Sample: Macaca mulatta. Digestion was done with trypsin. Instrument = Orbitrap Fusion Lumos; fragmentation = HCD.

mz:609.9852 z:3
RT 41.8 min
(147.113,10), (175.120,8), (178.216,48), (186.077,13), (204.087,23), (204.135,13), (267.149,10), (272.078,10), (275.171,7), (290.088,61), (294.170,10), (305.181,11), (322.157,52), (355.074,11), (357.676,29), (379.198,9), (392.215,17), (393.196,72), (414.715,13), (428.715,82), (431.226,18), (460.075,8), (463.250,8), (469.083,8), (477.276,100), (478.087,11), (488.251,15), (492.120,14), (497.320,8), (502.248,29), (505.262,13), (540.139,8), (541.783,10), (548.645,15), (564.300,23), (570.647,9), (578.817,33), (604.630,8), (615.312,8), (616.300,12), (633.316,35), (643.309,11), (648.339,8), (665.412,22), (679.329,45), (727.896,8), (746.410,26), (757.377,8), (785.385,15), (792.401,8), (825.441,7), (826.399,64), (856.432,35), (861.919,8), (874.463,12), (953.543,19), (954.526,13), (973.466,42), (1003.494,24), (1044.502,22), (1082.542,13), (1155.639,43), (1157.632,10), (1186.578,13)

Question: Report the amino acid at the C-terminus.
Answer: Lysine (K)

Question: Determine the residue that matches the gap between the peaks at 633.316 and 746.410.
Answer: Observed 113.094, residue mass 113.084, matched to leucine or isoleucine (L/I).

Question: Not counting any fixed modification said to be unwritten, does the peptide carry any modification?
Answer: Yes, the peptide bears carbamidomethylation on C8.

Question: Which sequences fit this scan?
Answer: LGRLGPAC[Carbamidomethyl]EQIQTEGAK
Conf.: high, 98%

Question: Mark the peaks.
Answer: 633.316 y6, 502.248 y9^2, 746.410 y7, 1003.494 y9, 665.412 b7, 505.262 y5, 1082.542 b10, 874.463 y8, 616.300 y6-17, 541.783 b10^2, 147.113 y1, 497.320 b5, 615.312 y6-18, 275.171 y3, 825.441 b8
Probably co-isolated: HRHPDAAAFFDTASTGK, charge 3, m/z 610.30; its peaks: 204.135 y2, 294.170 b2, 305.181 y3, 392.215 y4, 431.226 b3, 463.250 y5, 564.300 y6, 643.309 b5, 679.329 y7, 785.385 b7, 826.399 y8, 973.466 y9, 1044.502 y10, 1186.578 y12